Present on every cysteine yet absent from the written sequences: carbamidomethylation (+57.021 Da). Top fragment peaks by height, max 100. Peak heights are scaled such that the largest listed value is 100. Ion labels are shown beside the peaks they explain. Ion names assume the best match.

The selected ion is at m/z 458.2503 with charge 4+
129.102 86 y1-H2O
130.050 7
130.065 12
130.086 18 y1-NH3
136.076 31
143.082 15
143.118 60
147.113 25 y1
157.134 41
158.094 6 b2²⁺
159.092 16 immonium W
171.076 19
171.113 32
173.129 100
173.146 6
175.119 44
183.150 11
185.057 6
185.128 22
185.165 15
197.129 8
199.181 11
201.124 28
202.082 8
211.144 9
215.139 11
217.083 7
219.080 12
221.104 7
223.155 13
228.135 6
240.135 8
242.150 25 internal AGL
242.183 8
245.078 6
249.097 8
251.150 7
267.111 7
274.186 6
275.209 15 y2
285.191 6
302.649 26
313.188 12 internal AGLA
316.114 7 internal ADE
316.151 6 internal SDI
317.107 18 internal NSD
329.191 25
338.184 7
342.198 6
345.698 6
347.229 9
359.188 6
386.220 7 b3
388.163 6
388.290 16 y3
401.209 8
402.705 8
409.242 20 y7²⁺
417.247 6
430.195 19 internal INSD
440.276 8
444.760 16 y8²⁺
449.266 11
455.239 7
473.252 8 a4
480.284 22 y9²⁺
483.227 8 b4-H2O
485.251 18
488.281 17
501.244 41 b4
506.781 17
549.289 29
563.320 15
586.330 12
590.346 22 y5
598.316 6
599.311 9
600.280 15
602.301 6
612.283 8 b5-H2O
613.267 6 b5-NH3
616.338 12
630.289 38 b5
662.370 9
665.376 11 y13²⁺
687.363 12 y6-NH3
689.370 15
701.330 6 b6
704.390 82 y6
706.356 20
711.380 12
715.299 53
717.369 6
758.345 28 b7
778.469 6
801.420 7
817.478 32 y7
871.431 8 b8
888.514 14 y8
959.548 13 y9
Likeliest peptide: KWADEAGLAAINSDIKK, probability 99%
PTMs: none; Formula: C81H132N22O26; Share of listed intensity explained: 40%; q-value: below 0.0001; From protein: Ribosomal protein L3 (EmuJ_000700700, A0A068Y4R5); Location: 136-152; Taxon: Echinococcus multilocularis; Order not fixed by the main ion series: K1-W2, S13-D14
Looks chimeric with: LSHYPLISDSLK (3+), giving b2 201.124, b3 338.184, y3 347.229, y5 549.289, y6 662.370, b6 711.380

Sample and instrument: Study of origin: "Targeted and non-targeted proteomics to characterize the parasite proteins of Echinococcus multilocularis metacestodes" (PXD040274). Taxon: Echinococcus multilocularis. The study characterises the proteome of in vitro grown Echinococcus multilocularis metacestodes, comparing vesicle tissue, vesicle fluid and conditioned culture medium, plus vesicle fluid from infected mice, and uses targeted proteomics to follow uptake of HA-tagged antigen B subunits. Proteolysis: trypsin. Peptide fragmentation: HCD.